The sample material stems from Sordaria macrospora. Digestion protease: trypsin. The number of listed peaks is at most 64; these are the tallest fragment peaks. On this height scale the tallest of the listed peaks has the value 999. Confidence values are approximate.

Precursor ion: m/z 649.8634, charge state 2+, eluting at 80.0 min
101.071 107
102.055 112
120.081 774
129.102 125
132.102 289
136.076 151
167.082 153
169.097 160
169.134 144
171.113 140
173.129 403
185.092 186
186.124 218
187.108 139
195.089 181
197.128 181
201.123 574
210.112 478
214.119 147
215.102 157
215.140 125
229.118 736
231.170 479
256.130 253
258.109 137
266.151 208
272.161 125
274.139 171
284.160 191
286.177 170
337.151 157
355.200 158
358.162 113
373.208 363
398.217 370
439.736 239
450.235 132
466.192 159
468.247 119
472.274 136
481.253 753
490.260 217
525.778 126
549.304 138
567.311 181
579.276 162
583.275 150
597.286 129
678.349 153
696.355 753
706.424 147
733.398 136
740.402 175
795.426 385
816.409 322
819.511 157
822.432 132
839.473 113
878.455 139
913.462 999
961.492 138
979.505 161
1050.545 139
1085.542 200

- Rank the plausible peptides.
  VEEGPALVTTAVL (near certain)

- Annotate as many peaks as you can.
  y1 = 132.102 | y2 = 231.170 | b2 = 229.118 | b3 = 358.162 | b6 = 583.275 | b7 = 696.355 | b8 = 795.426 | b7-H2O = 678.349 | b9-H2O = 878.455 | b10-H2O = 979.505 | b11-H2O = 1050.545 | a2 = 201.123 | internal TTA-H2O = 256.130 | internal TAV = 272.161 | internal TTA = 274.139 | internal VTTA = 373.208 | immonium E = 102.055

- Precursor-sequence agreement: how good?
  The expected m/z is 649.8637, making the error -0.5 ppm.